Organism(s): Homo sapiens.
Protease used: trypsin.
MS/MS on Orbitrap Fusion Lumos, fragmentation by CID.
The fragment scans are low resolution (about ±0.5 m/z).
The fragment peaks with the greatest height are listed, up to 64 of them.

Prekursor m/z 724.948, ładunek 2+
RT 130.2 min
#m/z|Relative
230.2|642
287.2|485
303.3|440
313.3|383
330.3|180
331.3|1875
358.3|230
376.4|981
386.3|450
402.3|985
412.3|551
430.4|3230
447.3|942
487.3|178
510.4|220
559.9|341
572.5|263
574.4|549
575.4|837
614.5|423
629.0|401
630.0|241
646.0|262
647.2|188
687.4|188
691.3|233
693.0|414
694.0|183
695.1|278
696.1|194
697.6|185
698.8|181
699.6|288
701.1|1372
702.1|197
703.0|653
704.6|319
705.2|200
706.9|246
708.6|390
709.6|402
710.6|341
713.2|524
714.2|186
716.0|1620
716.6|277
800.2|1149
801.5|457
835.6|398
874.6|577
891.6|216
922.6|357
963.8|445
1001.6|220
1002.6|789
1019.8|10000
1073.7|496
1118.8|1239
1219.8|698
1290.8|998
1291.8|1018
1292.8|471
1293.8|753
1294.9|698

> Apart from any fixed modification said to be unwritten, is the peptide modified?
Yes. The peptide carries the following: a TMT 6/10/11-plex tag on the N-terminus and a TMT 6/10/11-plex tag on K9.

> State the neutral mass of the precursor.
That works out to 1447.881 Da: (m/z − 1.00728) × 2.

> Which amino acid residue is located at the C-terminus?
Lysine, K.

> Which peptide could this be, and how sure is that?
{"[TMT6plex]-TVPSLFQAK[TMT6plex]": "confident"}

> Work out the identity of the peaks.
* 303.3 = a1
* 331.3 = b1
* 358.3 = y1-H2O
* 376.4 = y1
* 402.3 = a2
* 412.3 = b2-H2O
* 430.4 = b2
* 447.3 = y2
* 559.9 = y8++
* 575.4 = y3
* 614.5 = b4
* 699.6 = a5
* 704.6 = y4-H2O
* 709.6 = b5-H2O
* 716.0 = p-H2O++
* 835.6 = y5
* 874.6 = b6
* 922.6 = y6
* 1001.6 = y7-H2O
* 1019.8 = y7
* 1073.7 = b8
* 1118.8 = y8

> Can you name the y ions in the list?
y1, y2, y3, y5, y6, y7 and y8.

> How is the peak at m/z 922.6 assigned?
The m/z 922.6 peak is y6, meaning the last 6 residues (SLFQAK), charge 1+.